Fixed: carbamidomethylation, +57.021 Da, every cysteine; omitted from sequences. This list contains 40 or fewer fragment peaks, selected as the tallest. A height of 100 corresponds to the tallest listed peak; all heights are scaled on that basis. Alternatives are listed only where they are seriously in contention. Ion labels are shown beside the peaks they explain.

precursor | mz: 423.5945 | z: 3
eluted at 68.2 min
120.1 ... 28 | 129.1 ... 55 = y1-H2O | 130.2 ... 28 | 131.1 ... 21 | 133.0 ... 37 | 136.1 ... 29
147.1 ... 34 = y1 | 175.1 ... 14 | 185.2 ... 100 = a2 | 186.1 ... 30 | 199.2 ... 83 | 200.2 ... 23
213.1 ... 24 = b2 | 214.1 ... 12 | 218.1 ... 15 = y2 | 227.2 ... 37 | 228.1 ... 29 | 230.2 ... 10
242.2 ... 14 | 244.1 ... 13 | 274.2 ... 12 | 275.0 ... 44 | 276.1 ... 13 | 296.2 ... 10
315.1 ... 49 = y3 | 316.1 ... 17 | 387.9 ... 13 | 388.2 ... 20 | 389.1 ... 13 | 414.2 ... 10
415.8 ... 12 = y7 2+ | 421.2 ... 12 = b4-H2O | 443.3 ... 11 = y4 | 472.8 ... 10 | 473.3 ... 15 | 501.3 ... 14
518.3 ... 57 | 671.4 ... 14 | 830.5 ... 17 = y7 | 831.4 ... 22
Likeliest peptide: VLLLCNLKPAK - 0.99
Mods: only the fixed ones; Molecular formula: C58H105N15O14S; Precursor error: -5.5 ppm; Explained intensity: 32%; Bonds covered: 6 of 10

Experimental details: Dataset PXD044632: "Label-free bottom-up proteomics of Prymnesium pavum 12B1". Species of origin: Prymnesium parvum. Sample details: strain: 12B1; material: lyophilized cell pellet; extract: tryptic peptides (urea/SDS lysate). The proteins underwent trypsin digestion. These are HCD spectra acquired on Orbitrap Fusion. The fragment scans are low resolution (about ±0.5 m/z).